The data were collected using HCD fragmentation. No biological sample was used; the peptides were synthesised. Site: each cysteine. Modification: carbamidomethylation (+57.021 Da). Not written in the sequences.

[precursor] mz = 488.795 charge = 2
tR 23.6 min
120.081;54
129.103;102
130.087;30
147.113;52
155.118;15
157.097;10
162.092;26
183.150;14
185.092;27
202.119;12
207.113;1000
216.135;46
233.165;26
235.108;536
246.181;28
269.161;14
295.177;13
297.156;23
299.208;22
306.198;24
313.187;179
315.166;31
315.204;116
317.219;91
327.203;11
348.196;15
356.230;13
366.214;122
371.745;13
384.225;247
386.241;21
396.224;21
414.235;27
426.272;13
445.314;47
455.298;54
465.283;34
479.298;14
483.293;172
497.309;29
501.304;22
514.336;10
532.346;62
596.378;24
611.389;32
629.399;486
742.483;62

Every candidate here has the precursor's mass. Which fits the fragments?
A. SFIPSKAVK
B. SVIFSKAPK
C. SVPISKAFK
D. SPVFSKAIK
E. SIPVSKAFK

Option A. Matched fragment ions of the b and y series: 11 for A, 2 for B, 1 for C, 2 for D and 1 for E.

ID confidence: 99%
Fragment assignments: 120.08 = imm F, 129.10 = y1-H2O+, 130.09 = y1-NH3+, 147.11 = y1+, 157.10 = PS-CO internal, 185.09 = PS internal, 207.11 = a2+, 216.14 = SK internal, 235.11 = b2+, 246.18 = y2+, 295.18 = PSK-H2O internal, 299.21 = y3-H2O+, 306.20 = y6-H2O++, 313.19 = PSK internal, 315.20 = y6++, 317.22 = y3+, 348.20 = b3+, 371.75 = y7++, 384.23 = PSKA internal, 386.24 = SKAV internal, 426.27 = IPSK internal, 445.31 = y4+, 483.29 = PSKAV internal, 514.34 = y5-H2O+, 532.35 = y5+, 611.39 = y6-H2O+, 629.40 = y6+, 742.48 = y7+